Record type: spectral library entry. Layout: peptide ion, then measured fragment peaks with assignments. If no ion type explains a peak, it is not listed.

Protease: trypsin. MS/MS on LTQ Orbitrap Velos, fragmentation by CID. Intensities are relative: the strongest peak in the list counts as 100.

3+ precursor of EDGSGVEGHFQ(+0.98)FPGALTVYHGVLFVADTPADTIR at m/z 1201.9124
```text
- 389.252 | 8 = y3,
- 672.367 | 31 = y6,
- 729.390 | 12 = y14-NH3^2,
- 773.414 | 100 = y7,
- 806.438 | 7 = y15^2,
- 850.326 | 10 = b9-H2O,
- 868.347 | 11 = b9,
- 887.966 | 7 = y16^2,
- 888.442 | 25 = y8,
- 959.479 | 54 = y9,
- 1015.402 | 9 = b10,
- 1056.472 | 9 = b20-H2O^2,
- 1058.545 | 34 = y10,
- 1065.487 | 14 = b20^2,
- 1084.986 | 7 = b21-H2O^2,
- 1093.986 | 8 = b21^2,
- 1108.595 | 7 = y21^2,
- 1120.559 | 45 = y32^3,
- 1134.526 | 18 = b22-H2O^2,
- 1143.531 | 26 = b22^2,
- 1157.113 | 41 = y22^2,
- 1187.598 | 9 = y11-H2O,
- 1222.113 | 6 = y23-NH3^2,
- 1230.646 | 14 = y23^2,
- 1264.578 | 8 = b24-H2O^2,
- 1265.105 | 17 = b24-NH3^2,
- 1273.521 | 12 = b12-H2O,
- 1291.521 | 19 = b12,
- 1295.168 | 19 = y24^2,
- 1314.121 | 11 = b25-H2O^2,
- 1314.630 | 20 = b25-NH3^2,
- 1318.699 | 42 = y12,
- 1323.131 | 19 = b25^2,
- 1349.672 | 9 = b26-H2O^2,
- 1358.650 | 15 = b26^2,
- 1368.695 | 24 = y25^2,
- 1407.169 | 18 = b27-H2O^2,
- 1416.165 | 32 = b27^2,
- 1437.243 | 10 = y26^2,
- 1457.683 | 11 = b28-H2O^2,
- 1465.743 | 19 = y27^2,
- 1474.789 | 50 = y14,
- 1521.768 | 7 = y28-NH3^2,
- 1530.264 | 14 = y28^2,
- 1599.741 | 14 = b31-NH3^2,
- 1608.265 | 10 = b31^2,
- 1611.860 | 15 = y15,
- 1774.918 | 7 = y16,
- 1992.923 | 6 = b19
```
How sure: 0.99

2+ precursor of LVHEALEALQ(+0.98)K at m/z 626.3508
```text
- 267.109 | 1 = internal HE,
- 276.152 | 1 = y2,
- 332.207 | 3 = b3-H2O,
- 350.218 | 9 = b3,
- 389.238 | 2 = y3,
- 460.277 | 5 = y4,
- 479.260 | 7 = b4,
- 520.274 | 100 = y9^2,
- 550.299 | 5 = b5,
- 569.808 | 5 = y10^2,
- 589.318 | 4 = y5,
- 663.384 | 4 = b6,
- 702.401 | 5 = y6,
- 773.440 | 12 = y7,
- 792.422 | 4 = b7,
- 863.465 | 2 = b8,
- 902.480 | 14 = y8,
- 976.542 | 2 = b9,
- 1039.541 | 5 = y9,
- 1105.589 | 3 = b10
```
How sure: 0.99

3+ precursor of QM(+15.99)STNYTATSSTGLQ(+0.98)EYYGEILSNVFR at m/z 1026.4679
```text
- 322.186 | 12 = y2,
- 421.256 | 12 = y3,
- 535.299 | 55 = y4,
- 622.330 | 100 = y5,
- 724.266 | 7 = b6-NH3,
- 735.414 | 44 = y6,
- 741.289 | 7 = b6,
- 842.336 | 6 = b7,
- 848.501 | 20 = y7,
- 894.947 | 4 = y15^2,
- 896.342 | 4 = b8-NH3,
- 913.370 | 12 = b8,
- 977.553 | 5 = y8,
- 996.395 | 8 = b9-H2O,
- 997.396 | 8 = b9-NH3,
- 1034.547 | 3 = y9,
- 1101.456 | 10 = b10,
- 1197.625 | 12 = y10,
- 1289.514 | 4 = b12,
- 1360.689 | 5 = y11,
- 1459.634 | 7 = b14,
- 1489.752 | 3 = y12,
- 1588.701 | 5 = b15
```
How sure: 0.95

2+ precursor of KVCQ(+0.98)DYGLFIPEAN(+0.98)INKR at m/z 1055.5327
```text
- 303.212 | 3 = y2,
- 530.340 | 9 = y4,
- 557.236 | 2 = b5-H2O,
- 575.247 | 13 = b5,
- 645.365 | 3 = y5,
- 716.404 | 12 = y6,
- 738.312 | 5 = b6,
- 768.405 | 3 = y13^2,
- 795.332 | 2 = b7,
- 845.452 | 2 = y7,
- 880.421 | 3 = a8,
- 890.405 | 1 = b8-H2O,
- 891.413 | 1 = b8-H2O isotope,
- 908.417 | 15 = b8,
- 925.480 | 3 = y8-NH3,
- 942.500 | 100 = y8,
- 991.485 | 5 = y17^2,
- 1140.571 | 4 = a10,
- 1150.557 | 5 = b10-H2O,
- 1168.570 | 61 = b10,
- 1202.651 | 24 = y10,
- 1315.733 | 4 = y11,
- 1372.758 | 11 = y12,
- 1394.660 | 5 = b12,
- 1465.703 | 2 = b13,
- 1535.818 | 23 = y13,
- 1580.734 | 5 = b14,
- 1650.832 | 3 = y14,
- 1693.802 | 1 = b15,
- 1807.849 | 10 = b16,
- 1935.947 | 4 = b17
```
How sure: 0.95

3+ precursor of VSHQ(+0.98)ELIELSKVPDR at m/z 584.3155
```text
- 175.119 | 3 = y1,
- 216.132 | 1 = internal SK,
- 243.636 | 1 = y4^2,
- 306.156 | 2 = b3-H2O,
- 307.686 | 1 = y5^2,
- 324.166 | 2 = b3,
- 351.200 | 2 = y6^2,
- 387.197 | 11 = y3,
- 407.742 | 10 = y7^2,
- 453.207 | 3 = b4,
- 469.237 | 1 = b8^2,
- 472.262 | 3 = y8^2,
- 486.266 | 21 = y4,
- 522.282 | 100 = y13^3,
- 525.779 | 1 = b9^2,
- 528.803 | 2 = y9^2,
- 551.292 | 26 = y14^3,
- 614.360 | 6 = y5,
- 624.335 | 1 = b11-H2O^2,
- 633.340 | 4 = b11^2,
- 640.863 | 1 = y11-H2O^2,
- 649.868 | 8 = y11^2,
- 673.867 | 4 = b12-H2O^2,
- 682.873 | 9 = b12^2,
- 695.334 | 2 = b6,
- 701.393 | 6 = y6,
- 705.385 | 2 = y12-H2O^2,
- 705.886 | 2 = y12-H2O^2 isotope,
- 714.389 | 22 = y12^2,
- 779.901 | 1 = b14-H2O^2,
- 782.920 | 11 = y13^2,
- 788.915 | 5 = b14^2,
- 808.419 | 3 = b7,
- 814.475 | 2 = y7,
- 826.431 | 3 = y14^2,
- 919.454 | 1 = b8-H2O,
- 937.458 | 6 = b8,
- 943.523 | 1 = y8,
- 1050.543 | 3 = b9,
- 1137.578 | 2 = b10
```
How sure: 0.99